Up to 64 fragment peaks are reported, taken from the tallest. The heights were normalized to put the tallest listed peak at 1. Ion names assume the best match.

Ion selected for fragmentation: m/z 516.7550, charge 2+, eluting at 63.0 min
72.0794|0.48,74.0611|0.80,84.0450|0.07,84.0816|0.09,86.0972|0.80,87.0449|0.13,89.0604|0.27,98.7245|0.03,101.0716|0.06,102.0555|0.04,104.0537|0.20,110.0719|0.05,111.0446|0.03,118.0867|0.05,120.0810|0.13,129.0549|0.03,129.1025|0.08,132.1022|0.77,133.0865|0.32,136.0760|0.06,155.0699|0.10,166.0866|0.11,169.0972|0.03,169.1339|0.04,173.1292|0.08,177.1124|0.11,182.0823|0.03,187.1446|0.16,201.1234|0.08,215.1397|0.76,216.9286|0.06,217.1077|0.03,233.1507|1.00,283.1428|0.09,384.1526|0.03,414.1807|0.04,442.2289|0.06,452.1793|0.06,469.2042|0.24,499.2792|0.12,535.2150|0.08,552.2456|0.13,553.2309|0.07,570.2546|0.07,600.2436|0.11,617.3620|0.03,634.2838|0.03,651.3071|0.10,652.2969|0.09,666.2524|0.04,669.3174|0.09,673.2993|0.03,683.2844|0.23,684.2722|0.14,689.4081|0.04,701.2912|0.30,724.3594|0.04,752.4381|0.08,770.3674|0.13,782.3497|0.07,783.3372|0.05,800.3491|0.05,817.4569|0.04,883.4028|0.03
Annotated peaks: 132.1022 [y_1], 233.1507 [y_2], 414.1807 [b_4], 600.2436 [b_6], 701.2912 [b_7], 215.1397 [y_2-H2O], 683.2844 [b_7-H2O], 684.2722 [b_7-NH3], 782.3497 [b_8-H2O], 783.3372 [b_8-NH3], 883.4028 [b_9-H2O], 673.2993 [a_7], 169.0972 [int(PA)], 173.1292 [int(TV-CO)], 201.1234 [int(TV)], 469.2042 [int(PANGE)], 570.2546 [int(PANGET)], 72.0794 [Imm-V], 74.0611 [Imm-T], 84.0450 [Imm-E-H2O], 86.0972 [Imm-L/I], 102.0555 [Imm-E], 104.0537 [Imm-M]
Best match: MPANGETVTL, probability 0.99
PTMs: none | Formula: C43H73N11O16S | Calculated monoisotopic mass: 1031.4957 Da | Precursor mass error: -0.3 ppm | Bond coverage: 5 of 9

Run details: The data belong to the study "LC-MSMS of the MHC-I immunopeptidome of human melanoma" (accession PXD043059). Sample: Homo sapiens. The sample: extract: MHC class I immunoprecipitated peptides. No digest: the peptides were measured without adding a protease. MS instrument: orbitrap.